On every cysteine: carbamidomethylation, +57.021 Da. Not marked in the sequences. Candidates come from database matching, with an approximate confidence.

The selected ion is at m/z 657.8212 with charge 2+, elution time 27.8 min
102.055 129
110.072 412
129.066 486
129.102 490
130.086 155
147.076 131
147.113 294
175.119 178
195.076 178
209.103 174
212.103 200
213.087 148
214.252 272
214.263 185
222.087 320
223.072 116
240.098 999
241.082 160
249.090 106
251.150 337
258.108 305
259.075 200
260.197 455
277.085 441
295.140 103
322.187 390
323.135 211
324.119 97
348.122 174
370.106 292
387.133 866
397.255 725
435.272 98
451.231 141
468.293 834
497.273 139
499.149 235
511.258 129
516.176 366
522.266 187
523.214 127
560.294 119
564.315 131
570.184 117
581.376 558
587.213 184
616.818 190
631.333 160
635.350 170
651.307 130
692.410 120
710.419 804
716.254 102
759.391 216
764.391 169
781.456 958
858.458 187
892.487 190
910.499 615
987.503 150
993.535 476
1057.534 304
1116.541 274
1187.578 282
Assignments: 147.11 y1+ +K, 260.20 y2+ +L, 397.26 y3+ +H, 468.29 y4+ +A, 581.38 y5+ +I, 710.42 y6+ +E, 781.46 y7+ +A, 910.50 y8+ +E, 1057.53 y9+ +M(+15.99), 258.11 b2+ +EQ, 129.10 y1-H2O+, 130.09 y1-NH3+, 692.41 y6-H2O+, 892.49 y8-H2O+, 993.54 y9-CH4SO+, 240.10 b2-H2O+, 241.08 b2-NH3+, 387.13 b3-H2O+, 516.18 b4-H2O+, 587.21 b5-H2O+, 716.25 b6-H2O+, 102.06 a1+, 209.10 int. AH, 249.09 int. M(+15.99)E-CO, 251.15 int. HL, 259.08 int. M(+15.99)E-H2O, 277.09 int. M(+15.99)E, 322.19 int. IAH, 348.12 int. M(+15.99)EA, 435.27 int. IAHL, 451.23 int. EIAH, 110.07 immonium H
Candidate peptides:
1. EQM(+15.99)EAEIAHLK (prob. 0.99)
Monoisotopic mass: 1313.6286 Da; Explained intensity: 68%; Bond coverage: 9 of 10; Species: Homo sapiens; Observed mass: 1313.628 Da; Order not shown by the fragments: E1-Q2

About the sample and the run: The protease here was trypsin. Ion dissociation was performed by HCD.